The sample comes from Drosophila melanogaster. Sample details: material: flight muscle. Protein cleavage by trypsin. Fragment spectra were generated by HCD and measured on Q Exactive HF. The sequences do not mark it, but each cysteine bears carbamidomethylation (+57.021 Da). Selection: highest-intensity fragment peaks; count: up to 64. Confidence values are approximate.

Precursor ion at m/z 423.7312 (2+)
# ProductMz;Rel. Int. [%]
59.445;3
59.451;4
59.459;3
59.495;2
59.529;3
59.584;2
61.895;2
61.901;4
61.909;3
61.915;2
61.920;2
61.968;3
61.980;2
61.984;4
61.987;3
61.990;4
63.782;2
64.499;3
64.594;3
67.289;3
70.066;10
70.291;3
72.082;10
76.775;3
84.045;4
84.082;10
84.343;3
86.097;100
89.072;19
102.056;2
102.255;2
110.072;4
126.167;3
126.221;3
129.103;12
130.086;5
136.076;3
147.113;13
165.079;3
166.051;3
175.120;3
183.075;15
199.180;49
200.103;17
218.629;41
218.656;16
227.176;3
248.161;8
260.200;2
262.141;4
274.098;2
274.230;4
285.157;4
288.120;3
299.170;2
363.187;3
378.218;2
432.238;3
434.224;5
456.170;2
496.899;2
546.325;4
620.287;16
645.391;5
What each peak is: y1 +K 147.11; y2 +D 262.14; y3 +T 363.19; y4 +A 434.22; y6 +GE 620.29; b2 +LI 227.18; y1-H2O 129.10; y1-NH3 130.09; a2 199.18; int(ATD) 288.12; imm(E-H2O) 84.05; imm(K-NH3) 84.08; imm(L/I) 86.10; imm(E) 102.06
Top hit: LIGEATDK (very high)
PTMs: none
Chemical formula: C36H63N9O14
Mass error: -1.9 ppm
Intensity explained: 47%
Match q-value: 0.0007
Protein match: 60 kDa heat shock protein homolog 1, mitochondrial (Hsp60B, Q9VPS5)
Organism: Drosophila melanogaster
Precursor neutral mass: 845.448 Da
Residues the ladder does not order: G3-E4